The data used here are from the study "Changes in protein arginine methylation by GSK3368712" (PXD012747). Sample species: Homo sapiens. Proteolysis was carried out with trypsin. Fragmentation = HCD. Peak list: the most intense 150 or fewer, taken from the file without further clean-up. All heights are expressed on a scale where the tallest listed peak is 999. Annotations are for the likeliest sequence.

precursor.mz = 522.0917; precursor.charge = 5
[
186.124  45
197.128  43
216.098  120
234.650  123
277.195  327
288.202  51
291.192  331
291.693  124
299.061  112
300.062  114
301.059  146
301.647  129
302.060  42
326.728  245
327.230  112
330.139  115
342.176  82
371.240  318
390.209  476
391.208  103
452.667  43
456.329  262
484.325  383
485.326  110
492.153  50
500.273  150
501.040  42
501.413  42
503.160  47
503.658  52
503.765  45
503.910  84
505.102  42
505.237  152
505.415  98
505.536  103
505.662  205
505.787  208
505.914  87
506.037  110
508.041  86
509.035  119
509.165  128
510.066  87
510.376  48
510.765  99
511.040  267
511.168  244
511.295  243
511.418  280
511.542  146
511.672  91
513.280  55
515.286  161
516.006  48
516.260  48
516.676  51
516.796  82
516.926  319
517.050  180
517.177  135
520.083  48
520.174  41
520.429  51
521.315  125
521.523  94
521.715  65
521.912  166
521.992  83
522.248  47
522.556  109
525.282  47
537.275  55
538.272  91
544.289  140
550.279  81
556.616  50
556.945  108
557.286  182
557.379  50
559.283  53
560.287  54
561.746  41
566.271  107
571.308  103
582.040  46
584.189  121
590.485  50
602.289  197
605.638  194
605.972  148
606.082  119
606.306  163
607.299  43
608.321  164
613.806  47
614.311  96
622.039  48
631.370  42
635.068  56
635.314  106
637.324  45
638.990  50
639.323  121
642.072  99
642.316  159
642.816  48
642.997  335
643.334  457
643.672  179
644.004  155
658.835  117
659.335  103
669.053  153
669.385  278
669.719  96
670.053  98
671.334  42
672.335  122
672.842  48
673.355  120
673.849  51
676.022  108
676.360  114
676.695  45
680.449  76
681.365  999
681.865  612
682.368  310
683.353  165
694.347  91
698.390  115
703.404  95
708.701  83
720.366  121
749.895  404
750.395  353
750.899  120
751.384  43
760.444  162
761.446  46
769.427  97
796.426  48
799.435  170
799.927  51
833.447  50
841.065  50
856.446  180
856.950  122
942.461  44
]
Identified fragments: y3 +SQR (390.21), y4 +D (505.24), y5 +P (602.29), y5^2 (301.65), y12^2 (681.37), y13^2 +H (749.90), y13^3 (500.27), y14^2 +V (799.44), y15^2 +N (856.45), y15^3 (571.31), y17^3 +SQ (643.00), y18^3 +V (676.02), b3 +SVR(+28.03) (371.24), b3^2 (186.12), b4 +L (484.33), b5^2 +P (291.19), b6 +V (680.45), b18^3 (669.05), a4 (456.33), SQN internal (330.14), QNV internal (342.18), b5^2 M+1 (291.69), b4 M+1 (485.33), y17^3 M+1 (643.33), y17^3 M+2 (643.67), y17^3 M+3 (644.00), b18^3 M+1 (669.39), b18^3 M+2 (669.72), b18^3 M+3 (670.05), y18^3 M+1 (676.36), y18^3 M+2 (676.70), y12^2 M+1 (681.87), y12^2 M+2 (682.37), y13^2 M+1 (750.40), y13^2 M+2 (750.90), y15^2 M+1 (856.95)
Sequence: SVR(+28.03)LPVSQNVHPPR(+28.03)GPLNPDSQR - good, 85%; else another sequence or form - speculative, 15%
PTMs: dimethylation on R3 and dimethylation on R14
Bond coverage: 11 of 22
From protein: Nuclear receptor coactivator 6 (NCOA6, Q14686)
Neutral mass: 2605.422 Da